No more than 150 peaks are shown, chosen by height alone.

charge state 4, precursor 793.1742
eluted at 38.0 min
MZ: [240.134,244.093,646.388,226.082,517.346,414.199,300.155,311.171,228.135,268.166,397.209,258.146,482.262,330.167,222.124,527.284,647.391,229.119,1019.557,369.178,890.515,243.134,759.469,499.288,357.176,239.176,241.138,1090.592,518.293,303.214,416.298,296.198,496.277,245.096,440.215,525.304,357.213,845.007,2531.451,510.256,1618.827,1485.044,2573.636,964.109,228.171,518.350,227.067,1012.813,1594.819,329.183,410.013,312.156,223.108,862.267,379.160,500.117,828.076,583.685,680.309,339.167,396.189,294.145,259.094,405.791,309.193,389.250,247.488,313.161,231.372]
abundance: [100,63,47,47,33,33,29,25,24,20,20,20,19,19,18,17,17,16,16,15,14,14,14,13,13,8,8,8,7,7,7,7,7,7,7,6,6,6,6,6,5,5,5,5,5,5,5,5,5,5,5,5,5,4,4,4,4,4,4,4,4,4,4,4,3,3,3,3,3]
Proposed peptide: GLENITVEKPAVEVKEEDVAEMLETLRK
Confidence: very likely, 90%
Other possibilities: none
Formula: C137H233N35O48S; Precursor mass error: +2.8 ppm; Explained intensity: 44%; Source protein: Trigger factor (tig, A0A191W2Z4); Protein positions: 119-146; Taxon: Vibrio anguillarum; Order taken from the database: G1-E3, T6-V19, R27-K28
Fragment matches: 303.214 is y2 | 416.298 is y3 | 517.346 is y4 | 646.388 is y5 | 759.469 is y6 | 890.515 is y7 | 1019.557 is y8 | 1090.592 is y9 | 300.155 is b3 | 414.199 is b4 | 527.284 is b5 | 396.189 is b4-H2O | 510.256 is b5-NH3 | 499.288 is a5 | 268.166 is internal PAV | 311.171 is internal NIT-H2O | 312.156 is internal TVE-H2O | 329.183 is internal NIT | 330.167 is internal TVE | 339.167 is internal LEN-H2O | 357.176 is internal LEN | 357.213 is internal VEK | 397.209 is internal PAVE | 496.277 is internal PAVEV | 518.350 is y4 isotope | 647.391 is y5 isotope

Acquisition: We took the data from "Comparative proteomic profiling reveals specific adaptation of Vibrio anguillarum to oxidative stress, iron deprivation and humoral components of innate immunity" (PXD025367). Species of origin: Vibrio anguillarum. The protease used was trypsin. Run on Q Exactive, fragmented with HCD.